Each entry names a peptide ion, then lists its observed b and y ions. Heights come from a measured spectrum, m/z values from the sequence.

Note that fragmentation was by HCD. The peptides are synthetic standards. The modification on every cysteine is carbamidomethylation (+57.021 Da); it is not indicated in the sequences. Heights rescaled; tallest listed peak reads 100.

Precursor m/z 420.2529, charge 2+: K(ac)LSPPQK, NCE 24
1) 693.393=4% <b6>
2) 669.393=15% <y6>
3) 565.334=2% <b5>
4) 556.309=100% <y5>
5) 469.277=33% <y4>
6) 468.282=1% <b4>
7) 372.224=13% <y3>
8) 371.229=18% <b3>
9) 284.197=30% <b2>
10) 275.171=2% <y2>
11) 147.113=8% <y1>

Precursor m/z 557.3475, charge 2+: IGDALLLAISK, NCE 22
1) 1000.604=62% <y10>
2) 967.582=2% <b10>
3) 943.582=40% <y9>
4) 880.550=9% <b9>
5) 828.555=20% <y8>
6) 767.466=13% <b8>
7) 757.518=51% <y7>
8) 696.429=14% <b7>
9) 644.434=100% <y6>
10) 583.345=33% <b6>
11) 531.350=65% <y5>
12) 500.806=1% <y10^2+>
13) 472.295=4% <y9^2+>
14) 470.261=65% <b5>
15) 418.266=51% <y4>
16) 379.263=1% <y7^2+>
17) 357.177=76% <b4>
18) 347.229=24% <y3>
19) 286.140=48% <b3>
20) 234.145=42% <y2>
21) 171.113=54% <b2>
22) 147.113=8% <y1>

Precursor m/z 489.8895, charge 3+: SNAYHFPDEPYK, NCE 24
1) 1032.479=2% <y8>
2) 895.420=13% <y7>
3) 748.351=30% <y6>
4) 720.310=2% <b6>
5) 690.815=24% <y11^2+>
6) 651.298=8% <y5>
7) 633.793=100% <y10^2+>
8) 598.275=29% <y9^2+>
9) 573.242=5% <b5>
10) 536.271=12% <y4>
11) 516.743=41% <y8^2+>
12) 448.213=6% <y7^2+>
13) 407.229=29% <y3>
14) 374.679=16% <y6^2+>
15) 360.659=1% <b6^2+>
16) 310.176=3% <y2>
17) 287.124=1% <b5^2+>
18) 273.119=6% <b3>
19) 204.118=6% <y3^2+>
20) 202.082=42% <b2>
21) 147.113=7% <y1>

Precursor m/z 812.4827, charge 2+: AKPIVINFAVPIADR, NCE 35
1) 1424.826=40% <y13>
2) 1327.773=14% <y12>
3) 1214.689=66% <y11>
4) 1115.621=99% <y10>
5) 1002.537=100% <y9>
6) 954.577=1% <b9>
7) 888.494=46% <y8>
8) 776.964=4% <y14^2+>
9) 741.425=54% <y7>
10) 712.917=7% <y13^2+>
11) 670.388=25% <y6>
12) 622.429=3% <b6>
13) 571.320=77% <y5>
14) 509.345=6% <b5>
15) 474.267=5% <y4>
16) 410.276=3% <b4>
17) 361.183=8% <y3>
18) 297.192=3% <b3>
19) 290.146=3% <y2>
20) 200.139=17% <b2>
21) 175.119=47% <y1>

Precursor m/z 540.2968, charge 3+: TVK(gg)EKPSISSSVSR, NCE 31
1) 1047.579=2% <y10>
2) 997.568=1% <b8>
3) 919.484=19% <y9>
4) 884.484=4% <b7>
5) 822.432=6% <y8>
6) 797.452=5% <b6>
7) 759.418=6% <y13^2+>
8) 735.400=6% <y7>
9) 709.884=100% <y12^2+>
10) 700.399=2% <b5>
11) 622.315=43% <y6>
12) 588.815=8% <y11^2+>
13) 572.304=2% <b4>
14) 542.803=1% <b9^2+>
15) 535.283=20% <y5>
16) 524.293=9% <y10^2+>
17) 499.287=2% <b8^2+>
18) 460.246=12% <y9^2+>
19) 448.251=10% <y4>
20) 443.261=8% <b3>
21) 442.745=2% <b7^2+>
22) 399.229=1% <b6^2+>
23) 361.219=4% <y3>
24) 311.661=2% <y6^2+>
25) 262.151=3% <y2>
26) 201.123=18% <b2>
27) 175.119=2% <y1>